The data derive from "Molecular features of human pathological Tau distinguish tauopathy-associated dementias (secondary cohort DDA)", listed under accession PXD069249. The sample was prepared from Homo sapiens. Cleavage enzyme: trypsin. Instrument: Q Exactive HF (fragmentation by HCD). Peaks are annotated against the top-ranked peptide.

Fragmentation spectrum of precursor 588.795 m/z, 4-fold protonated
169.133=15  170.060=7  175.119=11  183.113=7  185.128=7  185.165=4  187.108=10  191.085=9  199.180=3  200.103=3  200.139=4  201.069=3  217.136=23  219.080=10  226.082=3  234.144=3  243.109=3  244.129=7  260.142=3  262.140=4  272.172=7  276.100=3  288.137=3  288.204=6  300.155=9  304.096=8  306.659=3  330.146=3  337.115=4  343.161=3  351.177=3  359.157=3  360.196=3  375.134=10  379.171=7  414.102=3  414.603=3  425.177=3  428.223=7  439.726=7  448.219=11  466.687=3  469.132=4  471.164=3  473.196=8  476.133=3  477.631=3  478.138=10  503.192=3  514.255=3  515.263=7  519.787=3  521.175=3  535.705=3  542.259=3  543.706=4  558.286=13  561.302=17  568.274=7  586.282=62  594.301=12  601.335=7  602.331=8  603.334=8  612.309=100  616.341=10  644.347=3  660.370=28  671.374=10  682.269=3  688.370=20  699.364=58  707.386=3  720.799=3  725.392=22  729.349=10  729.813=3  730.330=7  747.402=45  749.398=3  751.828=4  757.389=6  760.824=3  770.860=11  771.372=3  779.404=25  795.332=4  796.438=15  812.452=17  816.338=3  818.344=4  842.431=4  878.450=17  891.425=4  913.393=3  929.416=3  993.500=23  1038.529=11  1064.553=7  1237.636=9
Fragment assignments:
m/z 234.14: y(2) +SK
m/z 428.22: y(4) +GH
m/z 515.26: y(5) +S
m/z 612.31: y(6) +P
m/z 306.66: y(6)^2
m/z 725.39: y(7) +L
m/z 796.44: y(8) +A
m/z 1038.53: y(10) +NQ
m/z 1237.64: y(12) +AQ
m/z 770.86: y(14)^2 +C[Propionamide]E
m/z 244.13: b(2) +KD
m/z 359.16: b(3) +D
m/z 473.20: b(5) +GG
m/z 586.28: b(6) +I
m/z 699.36: b(7) +I
m/z 812.45: b(8) +I
m/z 594.30: y(6)-18
m/z 707.39: y(7)-18
m/z 779.40: y(8)-17
m/z 568.27: b(6)-18
m/z 558.29: a(6)
m/z 671.37: a(7)
m/z 185.13: internal AL
m/z 200.10: internal AQ
m/z 243.11: internal QN
m/z 260.14: internal IC[Propionamide]-28
m/z 276.10: internal C[Propionamide]E-28
m/z 288.14: internal IC[Propionamide]
m/z 304.10: internal C[Propionamide]E
m/z 343.16: internal DGGI
m/z 375.13: internal C[Propionamide]EA
m/z 379.17: internal PSGH
m/z 503.19: internal C[Propionamide]EAQ
Peptide: KDDGGIIIC[Propionamide]EAQNQALPSGHSK
Confidence in the match: almost certain
Calculated mass: 2351.1540 Da
Source protein: Cell adhesion molecule 4 (CADM4, Q8NFZ8)
Residues: 191-212
Neutral mass: 2351.151 Da
Order not fixed by the main ion series: K1-D2, C9-E10, A11-Q12, N13-Q14, G19-H20, S21-K22